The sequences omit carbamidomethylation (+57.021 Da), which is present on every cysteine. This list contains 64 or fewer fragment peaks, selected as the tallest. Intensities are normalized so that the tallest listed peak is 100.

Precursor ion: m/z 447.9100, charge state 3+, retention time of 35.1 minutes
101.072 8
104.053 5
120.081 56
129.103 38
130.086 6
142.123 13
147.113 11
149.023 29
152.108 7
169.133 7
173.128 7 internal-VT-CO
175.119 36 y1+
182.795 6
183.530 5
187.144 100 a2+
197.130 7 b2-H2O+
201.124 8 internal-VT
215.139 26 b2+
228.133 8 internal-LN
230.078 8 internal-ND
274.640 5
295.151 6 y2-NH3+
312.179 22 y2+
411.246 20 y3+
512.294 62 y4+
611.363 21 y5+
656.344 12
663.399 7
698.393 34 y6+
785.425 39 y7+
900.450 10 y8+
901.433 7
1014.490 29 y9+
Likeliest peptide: LTLNDSSVTVHR - firm
Molecular formula: C56H96N18O20
Calculated mass: 1340.7048 Da
Explained intensity: 67%
Bonds covered: 10 of 11
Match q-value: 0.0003

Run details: This sample is of Homo sapiens origin. Sample details: run type: fraction series; material: kidney cortex biopsy, pooled; fraction: gel slice 11. Proteins were cut into peptides with trypsin. Spectra from Q Exactive HF.